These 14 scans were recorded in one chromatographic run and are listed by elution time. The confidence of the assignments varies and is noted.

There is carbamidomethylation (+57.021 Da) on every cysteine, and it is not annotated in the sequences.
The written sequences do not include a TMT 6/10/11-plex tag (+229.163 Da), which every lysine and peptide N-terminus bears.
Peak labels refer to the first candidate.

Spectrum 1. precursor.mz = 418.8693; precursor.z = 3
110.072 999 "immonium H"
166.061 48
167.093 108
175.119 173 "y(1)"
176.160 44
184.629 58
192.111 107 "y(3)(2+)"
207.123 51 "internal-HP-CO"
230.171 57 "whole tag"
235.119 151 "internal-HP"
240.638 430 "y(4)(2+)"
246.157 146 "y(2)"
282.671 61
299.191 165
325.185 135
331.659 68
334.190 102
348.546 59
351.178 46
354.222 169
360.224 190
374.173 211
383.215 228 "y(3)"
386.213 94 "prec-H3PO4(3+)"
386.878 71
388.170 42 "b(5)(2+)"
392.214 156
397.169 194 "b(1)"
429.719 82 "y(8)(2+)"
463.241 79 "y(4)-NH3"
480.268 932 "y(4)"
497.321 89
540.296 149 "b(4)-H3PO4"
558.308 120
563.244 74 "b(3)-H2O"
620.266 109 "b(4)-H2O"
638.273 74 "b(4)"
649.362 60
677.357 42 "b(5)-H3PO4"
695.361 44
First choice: S(+79.97)PSGHPHAR
Estimated probability: 0.99
Close rivals: none found
Elemental formula: C47[13C]4H81N17[15N]O17P; Theoretical neutral mass: 1253.5869 Da; Mass error: -0.7 ppm; Residues the ladder does not order: P2-G4

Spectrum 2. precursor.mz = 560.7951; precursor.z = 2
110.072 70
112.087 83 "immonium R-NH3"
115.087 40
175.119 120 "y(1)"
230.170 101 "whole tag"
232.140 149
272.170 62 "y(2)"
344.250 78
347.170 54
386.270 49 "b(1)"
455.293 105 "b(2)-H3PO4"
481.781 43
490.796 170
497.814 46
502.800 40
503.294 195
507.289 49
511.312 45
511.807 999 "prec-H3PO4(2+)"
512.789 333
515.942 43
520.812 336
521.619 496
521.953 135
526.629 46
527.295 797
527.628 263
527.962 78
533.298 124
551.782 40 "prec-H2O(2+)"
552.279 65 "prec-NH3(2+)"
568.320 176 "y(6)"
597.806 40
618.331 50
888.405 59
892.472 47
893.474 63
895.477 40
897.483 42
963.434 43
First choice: RS(+79.97)PGAAPR
Estimated probability: 0.99
Close rivals: none found
Elemental formula: C41[13C]4H79N15[15N]O15P; Theoretical neutral mass: 1119.5753 Da; Mass error: +0.3 ppm; Residues the ladder does not order: P3-A6

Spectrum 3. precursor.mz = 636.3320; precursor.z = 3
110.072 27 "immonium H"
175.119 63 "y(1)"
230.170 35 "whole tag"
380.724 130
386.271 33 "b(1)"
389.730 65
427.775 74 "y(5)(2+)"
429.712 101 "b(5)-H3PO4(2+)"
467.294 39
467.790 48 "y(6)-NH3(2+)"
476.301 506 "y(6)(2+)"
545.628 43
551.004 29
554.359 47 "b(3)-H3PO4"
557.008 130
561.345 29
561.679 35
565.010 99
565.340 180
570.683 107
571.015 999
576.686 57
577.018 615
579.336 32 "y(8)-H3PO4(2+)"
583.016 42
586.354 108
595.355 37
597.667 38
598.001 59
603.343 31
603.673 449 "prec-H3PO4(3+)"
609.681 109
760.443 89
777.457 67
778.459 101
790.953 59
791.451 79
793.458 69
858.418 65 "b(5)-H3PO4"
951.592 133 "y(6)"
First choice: RVS(+79.97)HS(+79.97)PPPKQR
Estimated probability: 0.99
Close rivals: none found
Elemental formula: C71[13C]8H135N23[15N]2O25P2; Theoretical neutral mass: 1905.9745 Da; Mass error: -0.2 ppm; Residues the ladder does not order: V2-S5, P7-Q10

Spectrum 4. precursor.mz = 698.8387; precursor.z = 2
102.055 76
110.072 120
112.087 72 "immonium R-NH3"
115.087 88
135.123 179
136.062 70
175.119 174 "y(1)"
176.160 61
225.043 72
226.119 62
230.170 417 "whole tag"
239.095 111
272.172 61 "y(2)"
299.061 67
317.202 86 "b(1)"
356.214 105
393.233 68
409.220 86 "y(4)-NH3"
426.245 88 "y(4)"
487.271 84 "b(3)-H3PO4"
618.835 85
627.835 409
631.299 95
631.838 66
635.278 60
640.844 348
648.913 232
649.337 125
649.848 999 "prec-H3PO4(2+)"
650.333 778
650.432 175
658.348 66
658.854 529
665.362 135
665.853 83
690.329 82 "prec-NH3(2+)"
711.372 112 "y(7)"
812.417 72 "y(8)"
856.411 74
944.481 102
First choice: STS(+79.97)TPTSPGPR
Estimated probability: 0.60
Close rivals: ST(+79.97)STPTSPGPR (prob. 0.25); STST(+79.97)PTSPGPR (prob. 0.10)

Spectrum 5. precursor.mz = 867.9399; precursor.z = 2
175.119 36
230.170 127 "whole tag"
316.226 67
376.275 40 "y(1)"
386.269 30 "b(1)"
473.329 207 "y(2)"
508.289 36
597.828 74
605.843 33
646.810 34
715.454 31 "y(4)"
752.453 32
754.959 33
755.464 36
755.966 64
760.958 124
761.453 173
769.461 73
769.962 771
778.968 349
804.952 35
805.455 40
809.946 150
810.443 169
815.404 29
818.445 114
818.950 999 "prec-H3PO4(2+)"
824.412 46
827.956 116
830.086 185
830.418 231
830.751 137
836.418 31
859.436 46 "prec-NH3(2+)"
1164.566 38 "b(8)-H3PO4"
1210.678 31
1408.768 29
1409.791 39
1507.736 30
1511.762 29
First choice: RGS(+79.97)RSS(+79.97)IEPK
Estimated probability: 0.30
Close rivals: RGS(+79.97)RS(+79.97)SIEPK (prob. 0.30); RGSRS(+79.97)S(+79.97)IEPK (prob. 0.30)

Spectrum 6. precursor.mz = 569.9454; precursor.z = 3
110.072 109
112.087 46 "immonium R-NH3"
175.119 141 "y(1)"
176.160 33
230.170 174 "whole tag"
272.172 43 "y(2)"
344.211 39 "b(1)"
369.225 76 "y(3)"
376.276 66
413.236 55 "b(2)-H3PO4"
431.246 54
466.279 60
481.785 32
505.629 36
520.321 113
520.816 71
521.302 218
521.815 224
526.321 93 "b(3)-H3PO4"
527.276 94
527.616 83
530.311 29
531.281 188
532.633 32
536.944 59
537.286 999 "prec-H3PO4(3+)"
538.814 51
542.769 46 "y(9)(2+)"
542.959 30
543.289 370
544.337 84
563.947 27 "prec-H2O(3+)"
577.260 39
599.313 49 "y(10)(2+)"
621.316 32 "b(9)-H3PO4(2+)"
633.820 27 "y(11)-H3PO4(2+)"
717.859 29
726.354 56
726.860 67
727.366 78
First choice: NS(+79.97)LPSSCQRPPR
Estimated probability: 0.60
Close rivals: NSLPS(+79.97)SCQRPPR (prob. 0.25); NSLPSS(+79.97)CQRPPR (prob. 0.15)

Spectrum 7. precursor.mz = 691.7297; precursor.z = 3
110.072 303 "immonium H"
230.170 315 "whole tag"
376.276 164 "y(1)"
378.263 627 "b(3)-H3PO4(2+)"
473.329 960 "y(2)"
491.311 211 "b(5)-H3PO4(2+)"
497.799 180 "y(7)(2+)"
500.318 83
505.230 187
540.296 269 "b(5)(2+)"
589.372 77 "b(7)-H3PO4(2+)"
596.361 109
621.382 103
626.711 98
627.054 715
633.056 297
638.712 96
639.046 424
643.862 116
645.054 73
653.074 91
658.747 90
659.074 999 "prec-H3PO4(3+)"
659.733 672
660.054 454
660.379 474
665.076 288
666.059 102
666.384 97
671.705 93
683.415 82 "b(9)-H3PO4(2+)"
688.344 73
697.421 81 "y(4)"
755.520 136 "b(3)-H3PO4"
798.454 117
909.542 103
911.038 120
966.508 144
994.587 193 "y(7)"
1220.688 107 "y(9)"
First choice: VKS(+79.97)PEPVTSHPK
Estimated probability: 0.99
Close rivals: none found
Elemental formula: C82[13C]12H157N19[15N]3O27P; Theoretical neutral mass: 2072.1640 Da; Mass error: +1.6 ppm; Residues the ladder does not order: V1-S3, P4-E5, P6-T8, S9-H10

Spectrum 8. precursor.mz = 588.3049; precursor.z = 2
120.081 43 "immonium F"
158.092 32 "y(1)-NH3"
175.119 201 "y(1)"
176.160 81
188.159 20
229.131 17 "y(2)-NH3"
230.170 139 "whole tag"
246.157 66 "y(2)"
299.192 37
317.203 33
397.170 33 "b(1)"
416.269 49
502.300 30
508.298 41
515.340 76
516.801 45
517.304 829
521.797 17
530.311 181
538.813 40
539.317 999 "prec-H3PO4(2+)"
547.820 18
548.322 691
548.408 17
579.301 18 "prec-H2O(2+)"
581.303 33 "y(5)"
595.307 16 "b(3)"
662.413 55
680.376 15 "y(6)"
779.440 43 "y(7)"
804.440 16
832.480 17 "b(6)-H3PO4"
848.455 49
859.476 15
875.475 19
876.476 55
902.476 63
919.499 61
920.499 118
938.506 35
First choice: S(+79.97)VVFTSAR
Estimated probability: 0.70
Close rivals: SVVFT(+79.97)SAR (prob. 0.20); SVVFTS(+79.97)AR (prob. 0.05)

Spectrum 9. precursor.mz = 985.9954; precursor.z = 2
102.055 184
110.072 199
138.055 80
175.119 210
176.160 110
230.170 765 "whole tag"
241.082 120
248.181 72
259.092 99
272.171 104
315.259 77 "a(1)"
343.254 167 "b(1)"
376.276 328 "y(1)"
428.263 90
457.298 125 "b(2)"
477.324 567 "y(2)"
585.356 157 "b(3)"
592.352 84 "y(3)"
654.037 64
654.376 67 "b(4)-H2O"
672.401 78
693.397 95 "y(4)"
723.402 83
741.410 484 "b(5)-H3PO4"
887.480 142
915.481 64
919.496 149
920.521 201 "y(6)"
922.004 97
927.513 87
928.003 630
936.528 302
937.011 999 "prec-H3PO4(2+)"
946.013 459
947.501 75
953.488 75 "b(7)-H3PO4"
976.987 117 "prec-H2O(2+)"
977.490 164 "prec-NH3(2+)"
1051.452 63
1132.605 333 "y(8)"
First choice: LNQSS(+79.97)PDNLTDTK
Estimated probability: 0.95
Close rivals: LNQS(+79.97)SPDNLTDTK (prob. 0.05)
Elemental formula: C74[13C]8H138N19[15N]2O32P; Theoretical neutral mass: 1969.9763 Da; Mass error: -0.1 ppm; Residues the ladder does not order: S4-S5, P6-D7, N8-L9

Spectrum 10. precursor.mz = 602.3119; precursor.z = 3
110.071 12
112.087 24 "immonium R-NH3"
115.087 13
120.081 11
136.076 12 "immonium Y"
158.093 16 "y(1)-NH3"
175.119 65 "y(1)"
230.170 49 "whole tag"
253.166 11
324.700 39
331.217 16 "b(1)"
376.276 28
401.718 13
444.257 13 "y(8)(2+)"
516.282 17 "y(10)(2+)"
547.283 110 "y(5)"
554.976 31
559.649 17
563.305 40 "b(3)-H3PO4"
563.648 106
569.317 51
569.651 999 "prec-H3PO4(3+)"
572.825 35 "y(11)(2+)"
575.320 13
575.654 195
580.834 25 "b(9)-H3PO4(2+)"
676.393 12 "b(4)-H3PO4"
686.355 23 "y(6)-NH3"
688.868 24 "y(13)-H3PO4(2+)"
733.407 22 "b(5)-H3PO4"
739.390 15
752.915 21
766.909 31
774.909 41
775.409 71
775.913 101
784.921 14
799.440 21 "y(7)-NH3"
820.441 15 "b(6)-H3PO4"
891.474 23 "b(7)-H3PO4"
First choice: TYS(+79.97)LGSALRPSTSR
Estimated probability: 0.98
Close rivals: none found
Elemental formula: C71[13C]4H127N21[15N]O27P; Theoretical neutral mass: 1803.9083 Da; Mass error: +3.1 ppm; Residues the ladder does not order: Y2-S3, G5-S6, A7-R9, P10-S13

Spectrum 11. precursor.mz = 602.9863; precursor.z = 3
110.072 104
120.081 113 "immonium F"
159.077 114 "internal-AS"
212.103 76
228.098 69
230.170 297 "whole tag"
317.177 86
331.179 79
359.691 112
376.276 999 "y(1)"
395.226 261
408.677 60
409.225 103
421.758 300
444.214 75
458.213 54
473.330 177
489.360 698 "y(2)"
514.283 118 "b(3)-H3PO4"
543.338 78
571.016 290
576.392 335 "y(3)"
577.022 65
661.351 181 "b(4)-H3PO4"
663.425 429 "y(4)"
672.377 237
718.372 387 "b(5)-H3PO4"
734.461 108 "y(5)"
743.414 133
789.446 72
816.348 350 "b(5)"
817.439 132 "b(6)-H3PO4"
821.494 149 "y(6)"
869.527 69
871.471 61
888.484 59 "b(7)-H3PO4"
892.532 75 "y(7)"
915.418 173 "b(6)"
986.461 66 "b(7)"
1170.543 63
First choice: SQS(+79.97)FGVASASSIK
Estimated probability: 0.55
Close rivals: S(+79.97)QSFGVASASSIK (prob. 0.45)

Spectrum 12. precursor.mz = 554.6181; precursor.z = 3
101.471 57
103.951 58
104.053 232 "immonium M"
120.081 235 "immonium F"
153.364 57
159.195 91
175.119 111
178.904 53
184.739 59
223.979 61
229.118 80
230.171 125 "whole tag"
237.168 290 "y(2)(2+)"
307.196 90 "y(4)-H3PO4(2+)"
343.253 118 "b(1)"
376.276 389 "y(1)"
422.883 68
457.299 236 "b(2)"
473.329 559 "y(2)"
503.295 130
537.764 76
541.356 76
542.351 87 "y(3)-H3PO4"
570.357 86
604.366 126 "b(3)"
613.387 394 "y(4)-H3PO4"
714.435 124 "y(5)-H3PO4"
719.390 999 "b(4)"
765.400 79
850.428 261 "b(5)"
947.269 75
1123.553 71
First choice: LNFDMTAS(+79.97)PK
Estimated probability: 0.99
Close rivals: none found
Elemental formula: C65[13C]8H119N14[15N]2O23PS; Theoretical neutral mass: 1660.8301 Da; Mass error: +1.4 ppm; Residues the ladder does not order: T6-S8

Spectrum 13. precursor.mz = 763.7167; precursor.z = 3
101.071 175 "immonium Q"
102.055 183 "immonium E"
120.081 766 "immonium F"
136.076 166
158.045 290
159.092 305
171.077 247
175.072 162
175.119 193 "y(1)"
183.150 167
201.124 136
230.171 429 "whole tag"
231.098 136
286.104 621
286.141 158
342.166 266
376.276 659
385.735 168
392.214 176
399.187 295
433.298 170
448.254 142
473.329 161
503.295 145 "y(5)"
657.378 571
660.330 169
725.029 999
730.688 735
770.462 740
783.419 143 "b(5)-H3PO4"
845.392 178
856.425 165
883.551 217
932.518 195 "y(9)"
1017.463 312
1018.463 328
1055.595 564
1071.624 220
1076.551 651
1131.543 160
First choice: QIS(+79.97)QDFSELSTQLTGVAR
Estimated probability: 0.60
Close rivals: none found

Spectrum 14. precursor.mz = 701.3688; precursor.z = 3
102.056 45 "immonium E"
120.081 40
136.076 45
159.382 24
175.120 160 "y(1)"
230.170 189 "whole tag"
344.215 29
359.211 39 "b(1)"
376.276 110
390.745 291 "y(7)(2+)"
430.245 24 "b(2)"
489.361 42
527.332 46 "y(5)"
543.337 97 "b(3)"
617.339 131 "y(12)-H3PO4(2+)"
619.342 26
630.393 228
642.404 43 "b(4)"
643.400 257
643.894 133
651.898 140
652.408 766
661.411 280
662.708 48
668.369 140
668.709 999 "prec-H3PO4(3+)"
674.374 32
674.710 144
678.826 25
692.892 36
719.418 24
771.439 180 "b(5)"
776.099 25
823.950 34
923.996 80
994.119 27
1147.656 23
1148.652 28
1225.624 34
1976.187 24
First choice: EALVEPASES(+79.97)PRPALAR
Estimated probability: 0.85
Close rivals: EALVEPAS(+79.97)ESPRPALAR (prob. 0.10)
Elemental formula: C85[13C]4H150N24[15N]O31P; Theoretical neutral mass: 2101.0772 Da; Mass error: +3.5 ppm; Residues the ladder does not order: P6-S10, P11-R12, P13-A16

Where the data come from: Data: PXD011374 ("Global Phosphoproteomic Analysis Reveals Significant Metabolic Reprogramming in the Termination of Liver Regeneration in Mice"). This one is from Mus musculus. Sample details: material: liver; extract: phosphopeptides (IMAC enrichment). Digested with trypsin. Mass spectrometer: Q Exactive Plus. Fragmentation method: HCD.